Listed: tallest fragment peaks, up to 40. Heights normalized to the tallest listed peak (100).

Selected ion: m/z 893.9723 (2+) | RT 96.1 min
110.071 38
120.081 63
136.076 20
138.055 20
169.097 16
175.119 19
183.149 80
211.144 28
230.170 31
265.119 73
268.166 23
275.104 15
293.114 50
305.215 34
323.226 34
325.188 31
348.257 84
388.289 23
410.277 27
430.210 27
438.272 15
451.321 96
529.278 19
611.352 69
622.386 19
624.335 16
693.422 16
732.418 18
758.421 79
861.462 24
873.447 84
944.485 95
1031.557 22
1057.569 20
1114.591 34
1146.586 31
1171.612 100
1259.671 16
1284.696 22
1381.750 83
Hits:
* EYLPIGGLADFC(+57.02)K(+304.21) (high)
Molecular formula: C76[13C]7H128N16[15N]2O23S
Theoretical neutral mass: 1785.9296 Da
Mass error: +0.3 ppm
Bond coverage: 11 of 12
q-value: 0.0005
Neutral mass: 1785.930 Da
Fragment assignments: 120.081 F immonium | 136.076 Y immonium | 183.149 int LP-CO | 211.144 int LP | 265.119 a2 | 268.166 int PIG | 275.104 b2-H2O | 293.114 b2 | 305.215 whole tag | 325.188 int PIGG | 438.272 int PIGGL | 451.321 y1 | 611.352 y2 | 758.421 y3 | 873.447 y4 | 944.485 y5 | 1057.569 y6 | 1114.591 y7 | 1171.612 y8 | 1284.696 y9 | 1381.750 y10

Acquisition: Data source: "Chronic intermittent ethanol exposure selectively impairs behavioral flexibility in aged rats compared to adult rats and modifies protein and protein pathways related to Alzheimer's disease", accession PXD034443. The specimen is from Rattus norvegicus. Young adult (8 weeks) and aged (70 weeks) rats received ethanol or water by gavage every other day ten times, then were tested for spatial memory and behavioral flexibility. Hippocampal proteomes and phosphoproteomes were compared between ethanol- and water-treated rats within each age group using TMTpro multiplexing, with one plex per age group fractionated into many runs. Recorded for this sample: material: hippocampus; time: young adult (8 weeks old at start); tmt mix: ethanol gavage and water gavage rats; fraction: 2. Enzymatic digestion was performed using trypsin. Recorded on Q Exactive HF.